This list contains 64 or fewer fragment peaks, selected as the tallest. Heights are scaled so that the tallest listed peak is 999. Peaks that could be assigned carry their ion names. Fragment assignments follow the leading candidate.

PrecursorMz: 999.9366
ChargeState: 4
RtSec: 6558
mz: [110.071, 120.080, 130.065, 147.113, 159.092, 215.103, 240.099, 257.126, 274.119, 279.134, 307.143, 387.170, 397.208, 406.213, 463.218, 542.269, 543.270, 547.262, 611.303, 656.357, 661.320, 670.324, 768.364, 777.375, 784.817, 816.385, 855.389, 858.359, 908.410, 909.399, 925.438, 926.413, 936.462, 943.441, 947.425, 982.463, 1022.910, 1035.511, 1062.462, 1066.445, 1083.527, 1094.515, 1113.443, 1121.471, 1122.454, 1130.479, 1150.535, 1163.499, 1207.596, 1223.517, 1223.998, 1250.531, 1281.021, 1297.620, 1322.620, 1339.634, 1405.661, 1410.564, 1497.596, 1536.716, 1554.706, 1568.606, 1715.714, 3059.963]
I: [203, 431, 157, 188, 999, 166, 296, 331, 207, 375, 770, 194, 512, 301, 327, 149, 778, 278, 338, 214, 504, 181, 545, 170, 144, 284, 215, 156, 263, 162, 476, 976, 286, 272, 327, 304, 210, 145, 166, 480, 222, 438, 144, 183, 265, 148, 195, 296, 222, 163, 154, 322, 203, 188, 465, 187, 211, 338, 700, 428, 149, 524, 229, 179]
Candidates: no peptide assigned
Observed mass: 3995.717 Da

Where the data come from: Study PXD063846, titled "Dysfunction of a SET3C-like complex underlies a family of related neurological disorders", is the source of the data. Taxon: Mus musculus. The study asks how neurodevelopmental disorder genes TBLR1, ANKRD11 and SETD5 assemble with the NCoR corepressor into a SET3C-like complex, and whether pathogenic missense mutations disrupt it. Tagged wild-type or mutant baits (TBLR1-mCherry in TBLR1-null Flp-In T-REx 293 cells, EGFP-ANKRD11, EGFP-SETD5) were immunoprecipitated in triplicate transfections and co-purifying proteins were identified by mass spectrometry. Recorded for this sample: strain: Flp-In T-REx 293; material: cells; genotype: TBLR1 knockout; treatment: bait: wild-type TBLR1-mCherry. Protein digestion was performed with trypsin. How were the ions fragmented? By HCD.